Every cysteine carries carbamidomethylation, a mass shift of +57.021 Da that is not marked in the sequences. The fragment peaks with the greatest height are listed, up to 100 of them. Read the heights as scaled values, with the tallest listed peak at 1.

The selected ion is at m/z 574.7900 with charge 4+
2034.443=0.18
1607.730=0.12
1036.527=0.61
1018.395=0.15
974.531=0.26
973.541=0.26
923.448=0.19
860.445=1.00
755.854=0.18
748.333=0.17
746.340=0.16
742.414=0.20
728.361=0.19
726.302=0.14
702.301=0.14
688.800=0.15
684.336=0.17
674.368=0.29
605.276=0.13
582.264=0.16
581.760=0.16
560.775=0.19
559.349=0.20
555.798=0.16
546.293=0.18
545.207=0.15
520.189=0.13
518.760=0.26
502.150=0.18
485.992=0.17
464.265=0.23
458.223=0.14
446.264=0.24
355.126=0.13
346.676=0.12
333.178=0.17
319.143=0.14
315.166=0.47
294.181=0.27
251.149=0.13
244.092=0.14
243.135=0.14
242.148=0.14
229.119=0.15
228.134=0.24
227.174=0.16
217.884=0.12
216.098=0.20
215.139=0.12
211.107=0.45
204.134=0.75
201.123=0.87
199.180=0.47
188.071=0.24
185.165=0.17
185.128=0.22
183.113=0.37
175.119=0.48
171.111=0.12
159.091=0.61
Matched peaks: 204.134 is y2 +GK | 333.178 is y3 +E | 446.264 is y4 +L | 559.349 is y5 +L | 674.368 is y6 +D | 860.445 is y7 +W | 973.541 is y8 +L | 555.798 is y9^2 +H | 228.134 is b2 +LN | 315.166 is y3-18 | 211.107 is b2-17 | 159.091 is imm. W
Best match: LNEQYEHASIHLWDLLEGK isolated at M+1 (very likely, 85%)
Chemical formula: C104H155N27O32 | Share of listed intensity explained: 33% | Organism: Homo sapiens | Order taken from the database: L1-N2, E3-I10, G18-K19

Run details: In terms of species, the sample is from Homo sapiens. Conditions of this sample: material: saphenous vein tissue; clinical group: normal saphenous vein; extract: 4 M guanidine hydrochloride extract. Protease: trypsin. The spectra were recorded with HCD fragmentation.